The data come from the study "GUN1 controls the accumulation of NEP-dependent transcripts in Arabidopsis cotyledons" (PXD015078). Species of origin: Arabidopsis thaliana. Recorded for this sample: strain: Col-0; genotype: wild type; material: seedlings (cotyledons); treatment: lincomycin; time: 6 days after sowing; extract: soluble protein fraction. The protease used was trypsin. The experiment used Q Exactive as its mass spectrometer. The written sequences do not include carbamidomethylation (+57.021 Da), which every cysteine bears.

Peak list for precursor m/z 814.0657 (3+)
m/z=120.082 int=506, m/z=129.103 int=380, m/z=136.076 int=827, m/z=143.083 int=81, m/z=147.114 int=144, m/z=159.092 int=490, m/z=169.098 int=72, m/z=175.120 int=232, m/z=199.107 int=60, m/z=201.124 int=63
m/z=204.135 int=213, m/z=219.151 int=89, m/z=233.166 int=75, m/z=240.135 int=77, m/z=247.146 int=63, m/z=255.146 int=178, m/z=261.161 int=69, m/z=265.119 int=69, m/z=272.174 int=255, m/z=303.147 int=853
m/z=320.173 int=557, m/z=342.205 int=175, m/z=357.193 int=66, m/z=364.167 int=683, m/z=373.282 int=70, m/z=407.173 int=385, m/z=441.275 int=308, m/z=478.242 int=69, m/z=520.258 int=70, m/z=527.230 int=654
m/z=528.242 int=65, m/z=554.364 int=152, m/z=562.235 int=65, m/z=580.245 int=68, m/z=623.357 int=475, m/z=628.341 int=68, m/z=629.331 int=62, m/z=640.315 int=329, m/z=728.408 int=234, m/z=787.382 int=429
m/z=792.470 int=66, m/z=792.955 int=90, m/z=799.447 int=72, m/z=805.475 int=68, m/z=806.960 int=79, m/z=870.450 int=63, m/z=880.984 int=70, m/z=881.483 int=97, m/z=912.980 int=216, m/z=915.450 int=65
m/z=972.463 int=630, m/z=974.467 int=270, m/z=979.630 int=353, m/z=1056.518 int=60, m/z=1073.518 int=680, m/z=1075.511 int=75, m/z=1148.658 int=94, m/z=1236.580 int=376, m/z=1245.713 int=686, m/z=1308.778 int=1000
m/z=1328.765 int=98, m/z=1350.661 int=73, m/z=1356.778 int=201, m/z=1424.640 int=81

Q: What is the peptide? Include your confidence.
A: QKELFVAAEGMYTGQFLYCGK
Chance of being right: 99%

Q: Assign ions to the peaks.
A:
  120.082 immonium F
  129.103 y1-H2O
  136.076 immonium Y
  143.083 int(AA)
  147.114 y1
  204.135 y2
  219.151 int(FV-CO)
  233.166 int(LF-CO)
  240.135 b2-NH3
  247.146 int(FV)
  261.161 int(LF)
  265.119 int(YT)
  364.167 y3
  527.230 y4
  628.341 b5-H2O
  629.331 b5-NH3
  640.315 y5
  728.408 b6-NH3
  787.382 y6
  799.447 b7-NH3
  915.450 y7
  972.463 y8
  1073.518 y9
  1236.580 y10
  1350.661 b12-NH3
  1424.640 y12

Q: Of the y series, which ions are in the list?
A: y1, y2, y3, y4, y5, y6, y7, y8, y9, y10 and y12.